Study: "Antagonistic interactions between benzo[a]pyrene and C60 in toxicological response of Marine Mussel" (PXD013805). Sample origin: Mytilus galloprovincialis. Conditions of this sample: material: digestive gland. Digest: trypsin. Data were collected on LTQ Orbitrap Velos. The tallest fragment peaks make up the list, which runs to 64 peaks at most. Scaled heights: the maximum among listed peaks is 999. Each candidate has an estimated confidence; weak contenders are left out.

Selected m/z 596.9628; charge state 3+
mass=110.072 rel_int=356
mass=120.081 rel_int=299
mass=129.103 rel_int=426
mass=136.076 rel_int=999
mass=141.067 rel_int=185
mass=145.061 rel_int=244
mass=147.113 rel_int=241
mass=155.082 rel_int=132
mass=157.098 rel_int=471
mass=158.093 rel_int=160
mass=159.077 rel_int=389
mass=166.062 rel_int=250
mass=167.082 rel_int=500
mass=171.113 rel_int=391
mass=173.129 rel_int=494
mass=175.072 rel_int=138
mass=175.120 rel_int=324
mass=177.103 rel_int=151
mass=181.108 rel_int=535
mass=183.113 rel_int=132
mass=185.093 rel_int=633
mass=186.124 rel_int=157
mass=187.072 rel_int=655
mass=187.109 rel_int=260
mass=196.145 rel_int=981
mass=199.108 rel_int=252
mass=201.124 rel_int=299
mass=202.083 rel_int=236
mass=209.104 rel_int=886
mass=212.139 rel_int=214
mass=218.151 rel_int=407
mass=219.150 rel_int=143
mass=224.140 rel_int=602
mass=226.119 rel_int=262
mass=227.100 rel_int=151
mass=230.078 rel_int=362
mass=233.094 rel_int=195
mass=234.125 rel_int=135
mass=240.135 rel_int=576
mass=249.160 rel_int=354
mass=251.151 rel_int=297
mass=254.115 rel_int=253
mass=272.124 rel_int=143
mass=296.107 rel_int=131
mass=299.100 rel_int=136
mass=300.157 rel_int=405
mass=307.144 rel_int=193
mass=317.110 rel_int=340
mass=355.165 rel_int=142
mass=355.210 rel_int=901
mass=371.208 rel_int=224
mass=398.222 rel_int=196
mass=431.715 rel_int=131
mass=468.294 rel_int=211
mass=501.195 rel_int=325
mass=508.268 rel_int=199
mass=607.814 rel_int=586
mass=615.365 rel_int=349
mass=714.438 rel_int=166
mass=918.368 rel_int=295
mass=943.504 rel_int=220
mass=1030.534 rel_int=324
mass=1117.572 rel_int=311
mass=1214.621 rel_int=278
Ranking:
  GSLGEMPSSGGDVFIHAK (high)
PTMs: none
Formula: C77H121N21O26S
Precursor mass error: +8.6 ppm
Protein match: Dyp-type peroxidase C-terminal domain-containing protein (MGAL_10B038734, A0A8B6GYJ9)
Position in protein: 165-182
Precursor neutral mass: 1787.867 Da
Order not fixed by the main ion series: G1-S2, L3-M6, G10-D12
Ions assigned:
110.072  Imm-H
120.081  Imm-F
129.103  y1-H2O
145.061  b2
147.113  y1
201.124  y2-NH3
202.083  int. SGG
218.151  y2
230.078  int. GGD
240.135  b3-H2O
254.115  int. PSS-H2O
272.124  int. PSS
300.157  int. LGE
317.110  int. SGGD
355.210  y3
398.222  int. FIH
468.294  y4
501.195  int. PSSGGD
607.814  y12^2+
615.365  y5
714.438  y6
943.504  y9
1030.534  y10
1117.572  y11
1214.621  y12